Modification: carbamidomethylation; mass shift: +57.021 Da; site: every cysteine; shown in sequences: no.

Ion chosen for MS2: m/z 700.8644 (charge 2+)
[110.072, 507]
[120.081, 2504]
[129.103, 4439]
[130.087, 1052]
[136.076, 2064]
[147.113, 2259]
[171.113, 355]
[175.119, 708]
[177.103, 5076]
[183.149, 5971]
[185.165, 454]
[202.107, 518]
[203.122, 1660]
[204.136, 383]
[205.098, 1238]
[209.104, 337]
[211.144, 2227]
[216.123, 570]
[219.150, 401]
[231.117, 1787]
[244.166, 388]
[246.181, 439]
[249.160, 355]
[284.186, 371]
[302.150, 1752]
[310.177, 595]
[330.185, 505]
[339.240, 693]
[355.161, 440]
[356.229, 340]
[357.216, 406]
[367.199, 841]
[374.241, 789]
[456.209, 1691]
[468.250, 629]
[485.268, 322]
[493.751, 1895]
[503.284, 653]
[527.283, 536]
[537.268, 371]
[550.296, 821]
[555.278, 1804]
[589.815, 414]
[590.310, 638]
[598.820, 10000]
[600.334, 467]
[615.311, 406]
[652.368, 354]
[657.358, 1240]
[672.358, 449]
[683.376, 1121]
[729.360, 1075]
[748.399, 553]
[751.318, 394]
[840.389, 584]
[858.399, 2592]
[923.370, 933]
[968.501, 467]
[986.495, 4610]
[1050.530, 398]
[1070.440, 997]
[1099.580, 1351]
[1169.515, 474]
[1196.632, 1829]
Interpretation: GFPIKENFTGYK [99%]
Precursor mass error: +0.5 ppm | Explained intensity: 70% | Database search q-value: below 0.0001 | Measured neutral mass: 1399.714 Da | Order not shown by the fragments: G1-F2
Annotation:
120.081	immonium F
129.103	y1-H2O
130.087	y1-NH3
136.076	immonium Y
147.113	y1
177.103	a2
183.149	int PI-CO
205.098	b2
211.144	int PI
302.150	b3
310.177	y2
339.240	int PIK
367.199	y3
468.250	y4
493.751	y8 2+
550.296	y9 2+
589.815	y10-H2O 2+
590.310	y10-NH3 2+
598.820	y10 2+
615.311	y5
729.360	y6
840.389	y7-H2O
858.399	y7
986.495	y8
1099.580	y9
1196.632	y10

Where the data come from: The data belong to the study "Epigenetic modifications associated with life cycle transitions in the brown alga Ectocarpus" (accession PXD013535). Origin (species): Ectocarpus siliculosus. Recorded for this sample: strain: Ec32; material: histones from isolated nuclei; extract: acid-extracted histones, SDS-PAGE gel band, protease digest. Digestion of the proteins employed trypsin. Instrument: Q Exactive HF-X (fragmentation by HCD).